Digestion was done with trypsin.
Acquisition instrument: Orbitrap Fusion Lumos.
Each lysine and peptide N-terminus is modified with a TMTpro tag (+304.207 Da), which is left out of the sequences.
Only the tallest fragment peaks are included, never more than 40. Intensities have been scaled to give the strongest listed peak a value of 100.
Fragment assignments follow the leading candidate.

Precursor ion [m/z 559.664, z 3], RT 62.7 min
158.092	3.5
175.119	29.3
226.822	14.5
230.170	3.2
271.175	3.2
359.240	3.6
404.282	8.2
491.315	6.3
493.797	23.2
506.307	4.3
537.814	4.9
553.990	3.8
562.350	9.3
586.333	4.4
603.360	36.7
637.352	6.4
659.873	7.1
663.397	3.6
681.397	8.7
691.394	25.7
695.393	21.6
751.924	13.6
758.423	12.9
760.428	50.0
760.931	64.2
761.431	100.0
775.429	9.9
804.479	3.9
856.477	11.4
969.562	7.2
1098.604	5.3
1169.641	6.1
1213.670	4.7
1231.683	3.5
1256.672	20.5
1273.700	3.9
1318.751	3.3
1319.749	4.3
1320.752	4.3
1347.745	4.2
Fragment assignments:
- 158.09: y_1-NH3
- 175.12: y_1
- 271.18: y_2-NH3
- 359.24: y_3
- 404.28: b_1
- 491.32: b_2
- 493.80: y_8^2+
- 506.31: y_4
- 537.81: b_7^2+
- 553.99: precursor-NH3^3+
- 562.35: b_3
- 603.36: y_5
- 637.35: y_11^2+
- 659.87: b_9^2+
- 663.40: a_4
- 691.39: b_4
- 695.39: b_10^2+
- 804.48: b_5
- 856.48: y_7-NH3
- 969.56: y_8-NH3
- 1098.60: y_9-NH3
- 1169.64: y_10-NH3
- 1256.67: y_11-NH3
- 1273.70: y_11
- 1318.75: b_9
- 1319.75: b_9 iso1
- 1320.75: b_9 iso2
Candidates: {"VSAELNRPFAIR": "very high"}
Calculated monoisotopic mass: 1675.9694 Da | Cleavages seen: 10 of 11 | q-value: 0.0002